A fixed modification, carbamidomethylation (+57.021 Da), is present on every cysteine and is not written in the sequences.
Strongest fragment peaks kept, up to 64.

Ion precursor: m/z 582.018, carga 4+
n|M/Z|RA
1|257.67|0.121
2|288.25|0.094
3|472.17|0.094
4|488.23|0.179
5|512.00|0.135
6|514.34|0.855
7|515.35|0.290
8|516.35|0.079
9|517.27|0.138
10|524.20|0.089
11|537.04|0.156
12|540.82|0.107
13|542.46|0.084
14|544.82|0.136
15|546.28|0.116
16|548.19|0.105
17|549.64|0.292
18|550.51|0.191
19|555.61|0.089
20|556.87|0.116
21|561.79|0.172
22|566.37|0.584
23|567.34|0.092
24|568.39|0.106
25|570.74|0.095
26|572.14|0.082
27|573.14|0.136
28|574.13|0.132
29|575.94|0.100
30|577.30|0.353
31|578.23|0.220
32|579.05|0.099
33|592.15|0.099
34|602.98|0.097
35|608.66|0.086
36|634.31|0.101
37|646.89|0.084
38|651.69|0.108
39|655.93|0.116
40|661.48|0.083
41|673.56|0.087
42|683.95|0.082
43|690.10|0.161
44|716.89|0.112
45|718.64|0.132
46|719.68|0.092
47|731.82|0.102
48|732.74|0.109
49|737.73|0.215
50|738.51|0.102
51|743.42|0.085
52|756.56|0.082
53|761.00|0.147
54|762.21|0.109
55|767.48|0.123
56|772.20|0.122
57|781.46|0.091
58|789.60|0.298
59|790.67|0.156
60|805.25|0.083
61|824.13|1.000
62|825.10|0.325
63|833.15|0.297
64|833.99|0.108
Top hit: DKEDPQEM[Oxidation]PHSPLGSM[Oxidation]PEIR
Estimated confidence: very likely, 90%
PTMs: oxidation on M8 and oxidation on M16; Elemental formula: C96H153N27O36S2; Monoisotopic mass: 2324.0413 Da; From protein: Sp110 nuclear body protein (SP110, Q9HB58); Residues: 234-253
Fragment ions: 288.25 y2 +IR; 514.34 y4 +PE; 661.48 y5 +M[Oxidation]; 805.25 y7 +GS; 488.23 b4; 655.93 b11(2+); 761.00 b13(2+) +PL; 789.60 b14(2+) +G; 833.15 b15(2+) +S; 515.35 y4 M+1

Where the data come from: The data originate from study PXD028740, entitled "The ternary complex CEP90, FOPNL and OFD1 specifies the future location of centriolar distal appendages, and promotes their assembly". The sample originates from Homo sapiens. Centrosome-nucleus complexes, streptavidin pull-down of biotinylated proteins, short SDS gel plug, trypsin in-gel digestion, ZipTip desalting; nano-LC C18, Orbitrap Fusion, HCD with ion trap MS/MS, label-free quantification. The protein sample was treated with trypsin for digestion. Mass spectrometer: Orbitrap Fusion. Fragmentation method: CID. Low-resolution MS/MS; allow 0.5 m/z on fragment masses.